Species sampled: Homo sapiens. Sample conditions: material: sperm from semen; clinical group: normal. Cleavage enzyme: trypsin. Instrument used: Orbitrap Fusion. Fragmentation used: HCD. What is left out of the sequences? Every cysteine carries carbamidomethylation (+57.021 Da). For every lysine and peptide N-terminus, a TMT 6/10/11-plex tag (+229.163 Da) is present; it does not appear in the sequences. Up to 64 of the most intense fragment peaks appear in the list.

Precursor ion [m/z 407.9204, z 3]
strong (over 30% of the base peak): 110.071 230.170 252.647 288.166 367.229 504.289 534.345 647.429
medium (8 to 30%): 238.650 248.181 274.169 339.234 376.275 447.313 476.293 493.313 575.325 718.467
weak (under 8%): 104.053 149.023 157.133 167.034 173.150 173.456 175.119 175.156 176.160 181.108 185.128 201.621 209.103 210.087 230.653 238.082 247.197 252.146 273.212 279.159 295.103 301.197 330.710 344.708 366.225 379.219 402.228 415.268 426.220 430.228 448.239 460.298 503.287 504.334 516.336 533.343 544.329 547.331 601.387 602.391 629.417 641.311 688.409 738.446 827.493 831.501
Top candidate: HHAISAK
Assignment confidence: very high
Mods: only the fixed ones | Calculated mass: 1220.7395 Da | Explained intensity: 80% | Bonds covered: 6 of 6 | Precursor neutral mass: 1220.739 Da | Order taken from the database: none
Matched peaks: 110.071 [immonium H]; 157.133 [AI-CO internal]; 181.108 [HA-CO internal]; 185.128 [AI internal]; 209.103 [HA internal]; 230.170 [cleaved tag]; 252.647 [b2²⁺]; 279.159 [b3-H2O²⁺]; 288.166 [b3²⁺]; 339.234 [a1]; 344.708 [b4²⁺]; 367.229 [b1]; 376.275 [y1]; 379.219 [b5-H2O²⁺]; 447.313 [y2]; 476.293 [a2]; 504.289 [b2]; 516.336 [y3-H2O]; 534.345 [y3]; 547.331 [a3]; 575.325 [b3]; 629.417 [y4-H2O]; 647.429 [y4]; 688.409 [b4]; 718.467 [y5]